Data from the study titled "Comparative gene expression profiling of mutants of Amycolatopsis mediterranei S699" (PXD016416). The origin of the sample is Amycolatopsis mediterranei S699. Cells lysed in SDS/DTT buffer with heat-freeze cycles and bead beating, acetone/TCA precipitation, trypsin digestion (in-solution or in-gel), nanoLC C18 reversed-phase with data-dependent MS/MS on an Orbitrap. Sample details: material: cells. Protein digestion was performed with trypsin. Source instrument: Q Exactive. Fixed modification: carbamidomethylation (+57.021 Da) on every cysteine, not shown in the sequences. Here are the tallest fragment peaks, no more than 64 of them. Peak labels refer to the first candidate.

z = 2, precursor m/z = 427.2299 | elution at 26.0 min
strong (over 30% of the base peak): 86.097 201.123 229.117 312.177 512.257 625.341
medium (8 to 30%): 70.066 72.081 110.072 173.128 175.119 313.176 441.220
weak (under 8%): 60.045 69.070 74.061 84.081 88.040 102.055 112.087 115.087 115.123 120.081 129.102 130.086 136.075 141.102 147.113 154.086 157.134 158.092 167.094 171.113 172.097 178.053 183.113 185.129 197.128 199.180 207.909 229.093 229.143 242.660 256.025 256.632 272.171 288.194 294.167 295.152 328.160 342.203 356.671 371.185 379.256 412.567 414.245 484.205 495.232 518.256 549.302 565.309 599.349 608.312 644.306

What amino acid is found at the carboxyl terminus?
R (arginine).

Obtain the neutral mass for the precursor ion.
852.445 Da, found by subtracting 1.00728 from the m/z and multiplying the difference by 2.

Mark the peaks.
175.119: y1, 312.177: y2, 441.220: y3, 512.257: y4, 256.632: y4(2+), 625.341: y5, 313.176: y5(2+), 229.117: b2, 342.203: b3, 158.092: y1-NH3, 294.167: y2-H2O, 295.152: y2-NH3, 495.232: y4-NH3, 608.312: y5-NH3, 88.040: a1, 201.123: a2, 157.134: int IA-CO, 185.129: int IA, 86.097: L/I immonium, 102.055: E immonium, 110.072: H immonium, 112.087: R-NH3 immonium

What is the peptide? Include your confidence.
#1 DLIAEHR (98%)

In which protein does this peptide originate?
Cytochrome P450 (RAM_36010, A0A9R0UCE0), residues 194 to 200.

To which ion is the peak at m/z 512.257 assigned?
m/z 512.257 corresponds to y4, i.e. the last 4 residues (AEHR), charge 1+.